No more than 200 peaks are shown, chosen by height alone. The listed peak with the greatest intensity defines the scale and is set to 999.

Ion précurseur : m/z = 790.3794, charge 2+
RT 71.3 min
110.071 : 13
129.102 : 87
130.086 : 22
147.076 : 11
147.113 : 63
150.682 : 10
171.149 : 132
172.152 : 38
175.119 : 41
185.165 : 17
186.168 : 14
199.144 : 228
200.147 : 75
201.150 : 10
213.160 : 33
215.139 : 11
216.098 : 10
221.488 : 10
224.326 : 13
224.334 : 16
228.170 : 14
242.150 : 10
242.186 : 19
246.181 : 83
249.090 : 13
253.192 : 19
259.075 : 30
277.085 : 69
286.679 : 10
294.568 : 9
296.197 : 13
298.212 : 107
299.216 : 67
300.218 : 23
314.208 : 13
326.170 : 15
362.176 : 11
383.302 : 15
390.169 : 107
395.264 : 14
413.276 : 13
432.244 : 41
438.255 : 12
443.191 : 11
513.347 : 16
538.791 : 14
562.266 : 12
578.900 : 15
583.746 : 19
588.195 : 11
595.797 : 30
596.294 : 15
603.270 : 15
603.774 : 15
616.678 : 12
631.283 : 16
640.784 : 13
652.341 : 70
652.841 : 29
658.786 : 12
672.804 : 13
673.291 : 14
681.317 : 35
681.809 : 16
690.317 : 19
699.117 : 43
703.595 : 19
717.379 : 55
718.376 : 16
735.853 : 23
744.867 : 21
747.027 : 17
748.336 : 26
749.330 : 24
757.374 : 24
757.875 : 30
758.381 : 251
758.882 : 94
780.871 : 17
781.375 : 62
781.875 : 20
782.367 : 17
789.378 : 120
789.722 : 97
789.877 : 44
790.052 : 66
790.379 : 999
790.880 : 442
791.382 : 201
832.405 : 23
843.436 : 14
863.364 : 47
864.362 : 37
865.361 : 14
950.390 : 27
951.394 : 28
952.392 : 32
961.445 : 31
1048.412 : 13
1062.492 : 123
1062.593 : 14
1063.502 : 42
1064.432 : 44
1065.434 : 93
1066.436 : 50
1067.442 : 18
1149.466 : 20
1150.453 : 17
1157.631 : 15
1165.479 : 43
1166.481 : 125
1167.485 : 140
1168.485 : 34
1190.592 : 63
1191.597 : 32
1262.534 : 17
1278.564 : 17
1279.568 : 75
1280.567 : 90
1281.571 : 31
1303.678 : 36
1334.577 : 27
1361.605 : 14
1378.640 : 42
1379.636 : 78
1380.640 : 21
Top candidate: M(+15.99)EIKTEDGLDGEVK (almost certain, 99%)
Modified residues: oxidation on M1 | Elemental formula: C65H110N16O27S | Monoisotopic mass: 1578.7447 Da | Share of listed intensity explained: 52% | Protein match: histone acetyltransferase (nej, M9MS40) | Location: 1612-1625 | Species: Drosophila melanogaster | Residues the ladder does not order: M1-E2, G8-D10
Ions assigned: 790.379 parent^2+, 790.880 parent^2+ isotope, 758.381 parent-64^2+, 791.382 parent^2+ 2nd isotope, 1062.492 y10, 390.169 b3, 758.882 parent-64^2+ isotope, 129.102 y1-18, 246.181 y2, 652.341 y12^2+, 277.085 b2, 147.113 y1, 1190.592 y11, 781.375 parent-18^2+, 717.379 y7, 1063.502 y10 isotope, 432.244 y4, 1303.678 y12, 1191.597 y11 isotope, 961.445 y9, 259.075 b2-18, 595.797 y11^2+, 652.841 y12^2+ isotope, 1334.577 b12, 832.405 y8, 130.086 y1-17, 781.875 parent-18^2+ isotope, 718.376 y7 isotope, 326.170 b3-64, 603.270 b11^2+, 596.294 y11^2+ isotope, 603.774 b11^2+ isotope, 228.170 y2-18, 249.090 a2, 658.786 b12-18^2+, 362.176 a3

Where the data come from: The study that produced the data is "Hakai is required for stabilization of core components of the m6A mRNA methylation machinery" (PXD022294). The sample originates from Drosophila melanogaster. Experimental condition: strain: S2R+; material: cells; genotype: control knockdown (lacZ dsRNA). Enzymatic digestion was performed using trypsin. How were the spectra acquired? On Q Exactive Plus, using HCD.